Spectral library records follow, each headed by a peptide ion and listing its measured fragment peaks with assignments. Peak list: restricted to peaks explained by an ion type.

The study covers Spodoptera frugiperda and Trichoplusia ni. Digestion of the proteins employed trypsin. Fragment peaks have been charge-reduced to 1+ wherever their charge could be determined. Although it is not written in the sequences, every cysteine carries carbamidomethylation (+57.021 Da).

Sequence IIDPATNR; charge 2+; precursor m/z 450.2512
112.087  2 "imm R-NH3"
141.102  3 "internal PA-CO"
158.092  3 "y1-NH3"
169.097  3 "internal PA"
175.119  19 "y1"
185.092  2 "internal DP-CO"
199.181  40 "a2"
213.087  2 "internal DP"
227.175  8 "b2"
272.135  2 "y2-NH3"
342.203  3 "b3"
373.183  2 "y3-NH3"
390.208  4 "y3"
461.248  7 "y4"
541.275  6 "y5-NH3"
558.300  100 "y5"
656.301  2 "y6-NH3"
673.326  16 "y6"
786.411  3 "y7"
Match confidence: almost certain, 99%

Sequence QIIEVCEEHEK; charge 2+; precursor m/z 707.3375
110.072  21 "imm H"
214.155  100 "a2"
224.139  36 "b2-H2O"
242.150  30 "b2"
243.133  26 "internal IE"
258.145  10 "y2-H2O"
267.109  19 "internal EH"
276.155  10 "y2"
337.223  9 "b3-H2O"
338.206  20 "b3-NH3"
413.214  36 "y3"
542.257  14 "y4"
671.299  10 "y5"
831.329  42 "y6"
930.397  38 "y7"
1041.429  22 "y8-H2O"
1059.440  34 "y8"
1120.509  9 "b9-H2O"
1172.524  47 "y9"
Match confidence: almost certain, 99%

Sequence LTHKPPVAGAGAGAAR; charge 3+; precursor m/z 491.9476
110.072  100 "imm H"
175.119  34 "y1"
187.144  19 "a2"
374.215  39 "y4"
445.252  24 "y5"
502.273  68 "y6"
573.310  16 "y7"
630.330  65 "y8"
701.368  75 "y9"
994.545  61 "y12"
Match confidence: almost certain, 99%

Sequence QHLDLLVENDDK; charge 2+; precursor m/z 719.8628
110.072  42 "imm H"
129.102  46 "y1-H2O"
130.086  23 "y1-NH3"
147.113  38 "y1"
229.118  14 "internal LD"
248.114  41 "b2-H2O"
249.098  100 "b2-NH3"
262.139  46 "y2"
266.125  19 "b2"
342.203  21 "internal LDL"
477.209  56 "b4-NH3"
491.209  28 "y4"
590.295  26 "b5-NH3"
620.251  25 "y5"
702.388  17 "b6-H2O"
832.402  24 "y7"
945.486  15 "y8"
1060.516  25 "y9"
1173.598  20 "y10"
Match confidence: almost certain, 99%

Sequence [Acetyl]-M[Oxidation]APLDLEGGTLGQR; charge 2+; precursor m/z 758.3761
175.119  100 "y1"
190.053  80 "b1"
244.093  28 "internal EGG"
326.172  70 "internal PLD"
397.210  36 "internal APLD"
688.374  78 "y7"
817.416  42 "y8"
930.499  43 "y9"
1045.529  52 "y10"
1255.658  32 "y12"
Match confidence: almost certain, 99%

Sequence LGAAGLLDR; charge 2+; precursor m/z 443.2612
115.087  11 "internal AA-CO"
129.066  6 "internal GA"
143.082  7 "internal AA"
143.118  18 "a2"
158.092  8 "y1-NH3"
171.113  85 "b2"
175.119  63 "y1"
200.103  8 "internal GAA"
242.150  37 "b3"
257.124  4 "internal GAAG"
273.119  8 "y2-NH3"
290.146  6 "y2"
342.213  6 "a5"
370.209  5 "b5"
386.204  8 "y3-NH3"
403.230  19 "y3"
516.314  11 "y4"
573.336  70 "y5"
644.372  51 "y6"
715.409  34 "y7"
755.407  4 "y8-NH3"
772.431  100 "y8"
Match confidence: almost certain, 99%